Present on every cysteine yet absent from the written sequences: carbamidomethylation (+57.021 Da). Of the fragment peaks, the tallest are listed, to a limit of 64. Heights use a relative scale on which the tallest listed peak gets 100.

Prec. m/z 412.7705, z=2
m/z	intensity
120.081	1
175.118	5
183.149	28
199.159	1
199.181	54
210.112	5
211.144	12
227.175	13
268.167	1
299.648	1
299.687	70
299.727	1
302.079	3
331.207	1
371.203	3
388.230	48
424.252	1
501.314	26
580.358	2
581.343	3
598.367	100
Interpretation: IIPLGGVR
Match confidence: 99%
Modifications: none
Theoretical neutral mass: 823.5280 Da
Precursor mass error: -1.8 ppm
Matched intensity: 96%
Bond coverage: 5 of 7
Order not fixed by the main ion series: G6-V7
Explained peaks:
175.118  y1
183.149  IP-CO internal
199.181  a2
211.144  IP internal
227.175  b2
268.167  PLG internal
299.687  y6^2
331.207  y3
371.203  y4-NH3
388.230  y4
424.252  PLGGV internal
501.314  y5
581.343  y6-NH3
598.367  y6

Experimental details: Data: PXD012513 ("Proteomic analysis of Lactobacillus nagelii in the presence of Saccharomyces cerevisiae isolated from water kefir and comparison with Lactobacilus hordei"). Conditions of this sample: organism: Liquorilactobacillus hordei; strain: TMW 1.1822; material: whole culture cells; treatment: none (single culture); time: 10 hour; medium: water kefir medium. Peptides were produced with trypsin as the protease. The instrument in this experiment was Q Exactive HF; ions were fragmented by HCD.